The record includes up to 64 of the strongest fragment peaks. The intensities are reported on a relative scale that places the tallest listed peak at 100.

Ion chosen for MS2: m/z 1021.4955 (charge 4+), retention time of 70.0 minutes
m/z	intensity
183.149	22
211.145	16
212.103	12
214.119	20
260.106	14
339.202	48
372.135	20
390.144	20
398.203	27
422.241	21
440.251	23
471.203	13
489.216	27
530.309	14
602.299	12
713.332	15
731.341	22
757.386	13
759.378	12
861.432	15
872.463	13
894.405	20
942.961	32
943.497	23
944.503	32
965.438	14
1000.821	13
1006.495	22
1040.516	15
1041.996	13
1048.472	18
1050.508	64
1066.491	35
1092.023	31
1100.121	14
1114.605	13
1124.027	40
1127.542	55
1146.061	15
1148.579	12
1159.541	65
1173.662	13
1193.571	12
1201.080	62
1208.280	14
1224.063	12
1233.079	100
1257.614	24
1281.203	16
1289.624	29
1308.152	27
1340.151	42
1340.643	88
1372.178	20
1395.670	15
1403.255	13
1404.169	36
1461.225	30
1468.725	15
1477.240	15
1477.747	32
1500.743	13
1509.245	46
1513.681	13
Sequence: AGTC(cam)VLEYATPLQTLFAM(ox)SQYSQAGFSREDRLEQAK
Match confidence: strong, 90%
Modifications: carbamidomethylation on C4 and oxidation on M18
Elemental formula: C177H276N48O59S2
Calculated monoisotopic mass: 4081.9514 Da
Matched intensity: 75%
Protein: Stimulator of interferon genes protein (STING1, Q86WV6)
Protein positions: 254-289
Species: Homo sapiens
Measured neutral mass: 4081.953 Da
Order not fixed by the main ion series: A1-C4, P11-L12, S19-Q20, S22-K36
Peak assignments: int(PL-CO) at 183.149 | int(PL) at 211.145 | b3-H2O at 212.103 | int(C(cam)V) at 260.106 | int(PLQ) at 339.202 | b4-H2O at 372.135 | b4 at 390.144 | int(TPLQ) at 440.251 | b5-H2O at 471.203 | b5 at 489.216 | b6 at 602.299 | b7-H2O at 713.332 | b7 at 731.341 | y15^2 at 861.432 | b8 at 894.405 | y16^2 at 942.961 | b9 at 965.438 | y26^3 at 1006.495 | y18-NH3^2 at 1041.996 | b10-H2O at 1048.472 | y18^2 at 1050.508 | b10 at 1066.491 | y19-CH4SO^2 at 1092.023 | y19^2 at 1124.027 | y20-CH4SO^2 at 1127.542 | y20^2 at 1159.541 | y21-CH4SO^2 at 1201.080 | y21-H2O^2 at 1224.063 | y21^2 at 1233.079 | y22^2 at 1289.624 | y23-CH4SO^2 at 1308.152 | y23^2 at 1340.151 | y23^2 M+1 at 1340.643 | y24-CH4SO^2 at 1372.178 | y24-NH3^2 at 1395.670 | y24^2 at 1404.169 | y26-CH4SO^2 at 1477.240 | y26-CH4SO^2 M+1 at 1477.747 | y26-NH3^2 at 1500.743 | y26^2 at 1509.245

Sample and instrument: This one is from Homo sapiens. Sample details: clinical group: histologically normal; time: adult; material: natural killer cells; extract: basic reversed-phase peptide fractionation; method: basic reversed-phase fractionation, LTQ Orbitrap Elite; fraction: 02. The proteins had been digested by trypsin. Fragmentation | HCD.